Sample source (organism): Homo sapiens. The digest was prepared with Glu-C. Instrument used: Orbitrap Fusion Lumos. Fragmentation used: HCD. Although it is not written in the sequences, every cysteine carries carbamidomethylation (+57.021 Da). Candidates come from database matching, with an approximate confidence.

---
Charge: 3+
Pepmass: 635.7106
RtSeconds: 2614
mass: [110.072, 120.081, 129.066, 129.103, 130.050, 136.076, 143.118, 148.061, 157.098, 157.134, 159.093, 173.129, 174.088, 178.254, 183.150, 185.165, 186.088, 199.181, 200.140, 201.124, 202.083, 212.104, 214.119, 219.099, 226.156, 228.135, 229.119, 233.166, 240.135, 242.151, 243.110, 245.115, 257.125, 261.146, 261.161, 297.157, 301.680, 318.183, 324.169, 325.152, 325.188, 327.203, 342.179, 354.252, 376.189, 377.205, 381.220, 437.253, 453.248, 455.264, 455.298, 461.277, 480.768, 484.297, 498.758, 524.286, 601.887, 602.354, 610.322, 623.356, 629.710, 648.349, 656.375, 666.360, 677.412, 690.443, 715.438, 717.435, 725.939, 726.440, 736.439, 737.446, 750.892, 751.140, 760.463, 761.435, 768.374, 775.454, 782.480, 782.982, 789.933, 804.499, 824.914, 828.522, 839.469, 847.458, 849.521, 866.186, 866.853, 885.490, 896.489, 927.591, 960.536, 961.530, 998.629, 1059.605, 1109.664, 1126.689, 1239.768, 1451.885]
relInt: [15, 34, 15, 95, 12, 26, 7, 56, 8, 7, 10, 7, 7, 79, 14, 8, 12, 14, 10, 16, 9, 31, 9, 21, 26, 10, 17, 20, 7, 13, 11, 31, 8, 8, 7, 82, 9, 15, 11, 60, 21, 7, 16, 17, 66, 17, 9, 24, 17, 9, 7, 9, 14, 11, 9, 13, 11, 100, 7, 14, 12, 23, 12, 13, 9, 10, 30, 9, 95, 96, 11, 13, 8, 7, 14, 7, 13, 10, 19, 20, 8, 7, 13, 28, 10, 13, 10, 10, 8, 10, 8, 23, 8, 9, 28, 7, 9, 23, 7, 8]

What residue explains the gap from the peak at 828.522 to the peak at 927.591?
The gap is 99.069, which matches valine (V), residue mass 99.068.

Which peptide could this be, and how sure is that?
* QGGVLPNIQAVLLPKKTE (0.99)

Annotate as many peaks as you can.
148.061 y1; 377.205 y3; 602.354 y5; 301.680 y5(2+); 715.438 y6; 828.522 y7; 927.591 y8; 998.629 y9; 1126.689 y10; 1239.768 y11; 677.412 y12(2+); 725.939 y13(2+); 782.480 y14(2+); 186.088 b2; 243.110 b3; 342.179 b4; 455.264 b5; 666.360 b7; 130.050 y1-H2O; 455.298 y8-H2O(2+); 1109.664 y10-NH3; 324.169 b4-H2O; 325.152 b4-NH3; 437.253 b5-H2O; 648.349 b7-H2O; 761.435 b8-H2O; 960.536 b10-H2O; 1059.605 b11-H2O; 629.710 p-H2O(3+); 214.119 internal GGV; 325.188 internal LPN; 327.203 internal GGVL; 354.252 internal PKK; 453.248 internal PNIQ; 524.286 internal PNIQA; 623.356 internal PNIQAV; 726.440 y13(2+)+i; 782.982 y14(2+)+i

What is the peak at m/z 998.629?
m/z 998.629 corresponds to y9, i.e. the last 9 residues (AVLLPKKTE), charge 1+.

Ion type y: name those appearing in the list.
y1, y3, y5, y6, y7, y8, y9, y10, y11, y12, y13 and y14.

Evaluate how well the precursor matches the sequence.
Using the theoretical m/z of 635.7104, one obtains an error of +0.2 ppm.

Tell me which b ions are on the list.
b2, b3, b4, b5 and b7.